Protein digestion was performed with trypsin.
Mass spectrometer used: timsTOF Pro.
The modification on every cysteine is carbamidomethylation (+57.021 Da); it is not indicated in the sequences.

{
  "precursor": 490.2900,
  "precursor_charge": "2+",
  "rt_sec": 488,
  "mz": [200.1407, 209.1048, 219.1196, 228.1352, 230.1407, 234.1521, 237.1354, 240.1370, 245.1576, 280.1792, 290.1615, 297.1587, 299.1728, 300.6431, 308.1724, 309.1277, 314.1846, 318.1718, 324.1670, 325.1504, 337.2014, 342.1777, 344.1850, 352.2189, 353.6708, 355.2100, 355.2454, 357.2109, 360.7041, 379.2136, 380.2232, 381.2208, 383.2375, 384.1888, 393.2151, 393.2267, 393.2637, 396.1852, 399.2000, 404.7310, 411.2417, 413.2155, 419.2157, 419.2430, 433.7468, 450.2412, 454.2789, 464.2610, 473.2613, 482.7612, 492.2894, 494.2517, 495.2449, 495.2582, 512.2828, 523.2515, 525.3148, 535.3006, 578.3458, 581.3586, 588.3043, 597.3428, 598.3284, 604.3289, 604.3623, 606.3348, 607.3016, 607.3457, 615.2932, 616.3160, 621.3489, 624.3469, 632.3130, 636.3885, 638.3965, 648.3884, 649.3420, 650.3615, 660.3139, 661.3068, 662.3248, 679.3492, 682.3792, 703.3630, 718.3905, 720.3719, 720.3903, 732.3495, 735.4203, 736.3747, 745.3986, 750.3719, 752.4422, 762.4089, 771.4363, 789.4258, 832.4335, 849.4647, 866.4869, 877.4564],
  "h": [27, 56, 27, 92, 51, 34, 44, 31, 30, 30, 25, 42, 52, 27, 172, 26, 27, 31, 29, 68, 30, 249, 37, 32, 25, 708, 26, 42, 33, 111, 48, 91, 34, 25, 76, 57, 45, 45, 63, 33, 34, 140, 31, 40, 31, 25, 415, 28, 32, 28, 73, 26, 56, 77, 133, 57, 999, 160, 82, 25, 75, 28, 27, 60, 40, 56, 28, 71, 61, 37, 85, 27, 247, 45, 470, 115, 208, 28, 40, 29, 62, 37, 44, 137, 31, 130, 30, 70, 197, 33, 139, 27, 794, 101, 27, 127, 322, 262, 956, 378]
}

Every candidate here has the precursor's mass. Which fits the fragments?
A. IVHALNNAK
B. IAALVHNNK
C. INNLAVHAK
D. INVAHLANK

C - INNLAVHAK. b and y ion matches: 3 for A, 2 for B, 9 for C and 6 for D.

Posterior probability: 0.99
Explained peaks: 525.3148 -> y5, 866.4869 -> y8, 752.4422 -> y7, 355.2100 -> y3, 638.3965 -> y6, 454.2789 -> y4, 849.4647 -> y8-17, 342.1777 -> b3, 735.4203 -> y7-17, 308.1724 -> int AVH, 413.2155 -> int NNLA, 745.3986 -> b7-17, 228.1352 -> b2, 325.1504 -> b3-17, 209.1048 -> int HA, 299.1728 -> int NLA, 237.1354 -> int VH, 433.7468 -> y8^2, 337.2014 -> y3-18, 324.1670 -> b3-18, 314.1846 -> a3, 200.1407 -> a2